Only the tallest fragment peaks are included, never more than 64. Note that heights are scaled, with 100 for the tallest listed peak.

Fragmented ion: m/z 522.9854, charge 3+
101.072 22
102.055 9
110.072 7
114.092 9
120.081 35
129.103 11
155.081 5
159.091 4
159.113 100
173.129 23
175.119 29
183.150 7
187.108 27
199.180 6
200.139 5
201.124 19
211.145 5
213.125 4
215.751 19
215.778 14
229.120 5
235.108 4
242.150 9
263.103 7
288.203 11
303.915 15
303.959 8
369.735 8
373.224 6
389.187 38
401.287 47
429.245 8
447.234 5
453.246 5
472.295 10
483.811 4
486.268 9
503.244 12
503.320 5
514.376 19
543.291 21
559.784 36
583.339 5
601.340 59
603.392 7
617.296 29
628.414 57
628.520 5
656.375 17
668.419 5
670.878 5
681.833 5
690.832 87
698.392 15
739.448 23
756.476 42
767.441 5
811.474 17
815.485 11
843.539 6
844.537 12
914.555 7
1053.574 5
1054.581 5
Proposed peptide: KLMVEPLQNILIR (99%)
Formula: C71H127N19O18S | Error: +1.1 ppm | Matched intensity: 35% | Bond coverage: 10 of 12 | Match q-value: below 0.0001 | Protein match: Cullin-2 (Cul2, Q9D4H8) | Location: 149-161 | Neutral mass: 1565.934 Da
Fragment assignments: 101.072: immonium Q, 102.055: immonium E, 175.119: y1, 288.203: y2, 373.224: b3, 401.287: y3, 453.246: internal PLQN, 472.295: b4, 483.811: y8++, 514.376: y4, 601.340: b5, 628.414: y5, 698.392: b6, 739.448: y6-NH3, 756.476: y6, 811.474: b7, 1053.574: b9, 1054.581: b9 iso1

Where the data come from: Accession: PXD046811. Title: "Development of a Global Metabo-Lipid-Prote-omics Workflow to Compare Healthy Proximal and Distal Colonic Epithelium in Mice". Species: Mus musculus. Proteolysis was carried out with trypsin. MS2 spectra: HCD, acquired on Q Exactive HF-X.